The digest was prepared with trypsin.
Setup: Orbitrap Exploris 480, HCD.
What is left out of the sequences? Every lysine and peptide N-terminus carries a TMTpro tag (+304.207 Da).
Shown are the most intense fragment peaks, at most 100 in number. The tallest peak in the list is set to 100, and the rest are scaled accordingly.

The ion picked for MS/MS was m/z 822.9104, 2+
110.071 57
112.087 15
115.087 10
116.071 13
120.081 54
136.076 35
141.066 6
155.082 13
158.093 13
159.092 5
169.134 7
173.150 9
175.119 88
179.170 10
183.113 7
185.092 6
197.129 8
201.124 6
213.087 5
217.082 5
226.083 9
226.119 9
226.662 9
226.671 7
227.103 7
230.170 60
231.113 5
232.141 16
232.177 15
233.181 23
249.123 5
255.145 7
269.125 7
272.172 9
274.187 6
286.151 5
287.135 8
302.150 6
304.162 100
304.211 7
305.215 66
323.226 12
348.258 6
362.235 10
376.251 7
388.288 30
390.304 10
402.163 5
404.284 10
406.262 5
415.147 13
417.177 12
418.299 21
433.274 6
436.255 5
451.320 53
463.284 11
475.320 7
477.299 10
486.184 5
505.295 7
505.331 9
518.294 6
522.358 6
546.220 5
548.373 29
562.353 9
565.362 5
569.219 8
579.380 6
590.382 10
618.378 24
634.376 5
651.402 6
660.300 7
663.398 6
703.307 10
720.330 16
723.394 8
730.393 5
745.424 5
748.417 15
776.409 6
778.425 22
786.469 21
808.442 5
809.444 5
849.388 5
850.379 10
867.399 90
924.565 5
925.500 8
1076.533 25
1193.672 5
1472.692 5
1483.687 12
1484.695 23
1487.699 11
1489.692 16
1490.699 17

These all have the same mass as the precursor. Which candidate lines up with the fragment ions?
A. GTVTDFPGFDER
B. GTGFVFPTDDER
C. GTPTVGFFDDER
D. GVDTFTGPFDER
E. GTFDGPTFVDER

Final answer: A, GTVTDFPGFDER. b and y ions matched in the spectrum: 10 for A, 4 for B, 4 for C, 5 for D and 4 for E.

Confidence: 99%
Assignments: 112.087 -> immonium R-NH3, 120.081 -> immonium F, 158.093 -> y(1)-NH3, 175.119 -> y(1), 286.151 -> y(2)-H2O, 287.135 -> y(2)-NH3, 302.150 -> int. FPG, 304.162 -> y(2), 305.215 -> cleaved tag, 362.235 -> b(1), 402.163 -> y(3)-NH3, 417.177 -> int. DFPG, 463.284 -> b(2), 546.220 -> int. PGFDE, 562.353 -> b(3), 663.398 -> b(4), 703.307 -> y(6)-NH3, 720.330 -> y(6), 778.425 -> b(5), 849.388 -> y(7)-H2O, 850.379 -> y(7)-NH3, 867.399 -> y(7), 925.500 -> b(6)